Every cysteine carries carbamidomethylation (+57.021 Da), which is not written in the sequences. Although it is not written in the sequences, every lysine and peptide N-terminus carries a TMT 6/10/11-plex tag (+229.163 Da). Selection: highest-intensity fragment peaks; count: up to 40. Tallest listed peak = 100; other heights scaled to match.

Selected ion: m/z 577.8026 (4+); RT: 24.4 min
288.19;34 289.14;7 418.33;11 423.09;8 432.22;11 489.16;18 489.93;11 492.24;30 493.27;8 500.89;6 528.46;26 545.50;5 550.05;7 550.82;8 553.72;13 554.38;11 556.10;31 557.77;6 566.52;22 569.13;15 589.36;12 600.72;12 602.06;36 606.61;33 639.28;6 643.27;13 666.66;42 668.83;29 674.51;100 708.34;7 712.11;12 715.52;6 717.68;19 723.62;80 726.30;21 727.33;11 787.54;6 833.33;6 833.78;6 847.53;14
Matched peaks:
* 288.19 = y2 +IR
* 643.27 = y5 +PEE
* 500.89 = y6^2 +K
* 566.52 = y7^2 +M
* 602.06 = y8^2 +A
* 666.66 = y9^2 +E
* 723.62 = y10^2 +N
* 528.46 = y11^3 +H
* 606.61 = y13^3 +FS
* 492.24 = b2 +FD
* 639.28 = b3 +F
* 726.30 = b4 +S
* 432.22 = b5^2 +H
* 489.16 = b6^2 +N
* 553.72 = b7^2 +E
* 589.36 = b8^2 +A
* 833.33 = b10^2 +MK
* 556.10 = b10^3
* 674.51 = b13^3 +PEE
* 712.11 = b14^3 +I
* 708.34 = b4-H2O
* 493.27 = b2 iso1
* 727.33 = b4 iso1
Peptide candidates:
1. FDFSHNEAMKPEEIR (prob. 99%)
Modifications: only the fixed ones
Molecular formula: C97[13C]8H160N24[15N]2O30S
Mass error: +3.9 ppm
Matched intensity: 76%
Backbone bonds with an ion: 11 of 14
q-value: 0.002
Source protein: Alanine--tRNA ligase (alaS, Q8X3W8)
Protein positions: 596-610
Order taken from the database: F1-D2, P11-E13

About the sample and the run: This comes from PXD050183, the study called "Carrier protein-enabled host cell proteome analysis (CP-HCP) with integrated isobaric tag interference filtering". The sample material stems from Escherichia coli. Sample details: strain: DH5-alpha; material: cell lysate digest; medium: LB broth. The peptides come from proteins digested with trypsin. Fragmentation was carried out by CID, with Orbitrap Fusion as the instrument. Fragments were measured at unit resolution, so match them within 0.5 m/z.